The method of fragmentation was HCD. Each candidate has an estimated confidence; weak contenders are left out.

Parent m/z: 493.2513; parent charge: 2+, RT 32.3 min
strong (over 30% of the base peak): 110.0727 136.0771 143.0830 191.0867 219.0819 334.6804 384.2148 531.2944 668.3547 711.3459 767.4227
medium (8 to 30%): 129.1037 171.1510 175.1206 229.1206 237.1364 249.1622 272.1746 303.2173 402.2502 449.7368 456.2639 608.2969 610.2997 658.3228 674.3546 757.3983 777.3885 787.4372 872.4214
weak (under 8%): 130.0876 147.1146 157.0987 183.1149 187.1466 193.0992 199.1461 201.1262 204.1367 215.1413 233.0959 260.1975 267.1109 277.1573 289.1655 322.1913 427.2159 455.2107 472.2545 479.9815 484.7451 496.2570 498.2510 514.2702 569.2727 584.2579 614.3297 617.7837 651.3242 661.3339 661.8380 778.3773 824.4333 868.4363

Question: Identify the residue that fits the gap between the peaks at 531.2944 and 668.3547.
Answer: That is a gap of 137.0603, so it matches histidine (H) (residue mass 137.0589).

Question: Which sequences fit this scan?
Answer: SMVHELNR (confidence 99%)

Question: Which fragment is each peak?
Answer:
110.0727,imm(H)
175.1206,y1
191.0867,a2
219.0819,b2
237.1364,int VH
267.1109,int HE
289.1655,y2
334.6804,y5++
384.2148,y6++
402.2502,y3
427.2159,a4
449.7368,y7++
455.2107,b4
514.2702,y4-NH3
531.2944,y4
584.2579,b5
651.3242,y5-NH3
668.3547,y5
767.4227,y6

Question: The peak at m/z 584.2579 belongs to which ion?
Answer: That's b5 at m/z 584.2579, in other words the first 5 residues (SMVHE), charge 1+.

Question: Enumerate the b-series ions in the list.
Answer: b2, b4 and b5.